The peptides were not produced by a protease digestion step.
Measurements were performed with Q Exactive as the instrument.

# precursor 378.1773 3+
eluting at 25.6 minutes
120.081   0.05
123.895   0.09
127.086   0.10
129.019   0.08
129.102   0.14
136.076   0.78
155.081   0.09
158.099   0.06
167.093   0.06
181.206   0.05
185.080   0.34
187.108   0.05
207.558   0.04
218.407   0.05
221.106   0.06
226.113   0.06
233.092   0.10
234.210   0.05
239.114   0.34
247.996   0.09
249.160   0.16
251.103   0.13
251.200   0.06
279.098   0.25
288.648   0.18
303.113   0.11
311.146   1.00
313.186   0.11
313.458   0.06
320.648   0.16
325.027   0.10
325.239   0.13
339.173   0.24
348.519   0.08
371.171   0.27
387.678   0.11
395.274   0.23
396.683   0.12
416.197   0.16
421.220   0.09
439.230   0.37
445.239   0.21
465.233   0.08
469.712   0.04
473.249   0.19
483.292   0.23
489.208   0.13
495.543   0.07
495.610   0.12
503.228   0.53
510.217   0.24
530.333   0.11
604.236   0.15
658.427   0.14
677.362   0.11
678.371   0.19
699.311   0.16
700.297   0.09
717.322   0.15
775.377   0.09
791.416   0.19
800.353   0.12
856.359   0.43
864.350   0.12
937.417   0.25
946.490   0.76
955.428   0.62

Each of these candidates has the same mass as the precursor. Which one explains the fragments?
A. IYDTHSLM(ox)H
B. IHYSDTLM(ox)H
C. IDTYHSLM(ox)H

A

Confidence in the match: confident, 99%
Assigned peaks: 303.113 y2; 416.197 y3; 503.228 y4; 320.648 y5^2; 371.171 y6^2; 856.359 y7; 510.217 y8^2; 717.322 b6; 239.114 y2-64; 439.230 y4-64; 288.648 y5-64^2; 339.173 y6-64^2; 955.428 y8-64; 699.311 b6-18; 249.160 a2; 136.076 immonium Y